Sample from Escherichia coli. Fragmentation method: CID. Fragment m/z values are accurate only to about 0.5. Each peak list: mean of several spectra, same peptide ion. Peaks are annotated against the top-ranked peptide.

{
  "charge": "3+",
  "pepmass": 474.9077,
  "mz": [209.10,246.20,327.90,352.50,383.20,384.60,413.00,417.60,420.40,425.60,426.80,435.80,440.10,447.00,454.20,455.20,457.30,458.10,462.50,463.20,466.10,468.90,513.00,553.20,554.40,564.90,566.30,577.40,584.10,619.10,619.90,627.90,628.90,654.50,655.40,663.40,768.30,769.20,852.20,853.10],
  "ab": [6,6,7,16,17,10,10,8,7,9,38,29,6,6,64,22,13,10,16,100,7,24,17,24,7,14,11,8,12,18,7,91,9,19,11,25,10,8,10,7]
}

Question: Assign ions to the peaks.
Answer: 627.90: y12 2+ | 454.20: y4 | 426.80: b9-H2O 2+ | 435.80: b9 2+ | 663.40: y13 2+ | 468.90: p-H2O 3+ | 553.20: y5 | 455.20: y4 isotope | 654.50: y6 or y13-H2O 2+ | 383.20: y3 | 513.00: y10 2+ or b5 | 584.10: b6 | 384.60: y7 2+ | 768.30: y7 | 577.40: y11 2+ | 420.40: y8 2+ | 246.20: y2

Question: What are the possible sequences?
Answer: PATENAANTVAHAR [firm, 99%]

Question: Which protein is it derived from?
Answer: Phospho-2-dehydro-3-deoxyheptonate aldolase, Phe-sensitive (aroG, P0AB91), residues 27 to 40.

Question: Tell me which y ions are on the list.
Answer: y2, y3, y4, y5, y7, y8, y11, y12 and y13.

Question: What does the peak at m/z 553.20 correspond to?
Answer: It is y5 at m/z 553.20: the last 5 residues (VAHAR), charge 1+.